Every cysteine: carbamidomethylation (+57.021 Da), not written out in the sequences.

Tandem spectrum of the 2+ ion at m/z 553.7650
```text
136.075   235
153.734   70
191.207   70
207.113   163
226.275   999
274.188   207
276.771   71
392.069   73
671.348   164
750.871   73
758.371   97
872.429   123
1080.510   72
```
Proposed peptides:
* AYNSPNADVR	0.90
PTMs: none
Error: +0.2 ppm
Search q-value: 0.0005
Protein's organism: Chlamydomonas reinhardtii
Stretches of unproven order: A1-Y2, P5-D8, V9-R10
Peak identities: 274.19 [y2], 671.35 [y6], 758.37 [y7], 872.43 [y8], 207.11 [a2], 136.08 [imm(Y)]

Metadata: The study covers Synechocystis sp. PCC 6803 and Chlamydomonas reinhardtii. The sample: extract: co-immunoprecipitation eluate, in-gel trypsin digest. Digestion enzyme: trypsin. The experiment used HCD for fragmentation.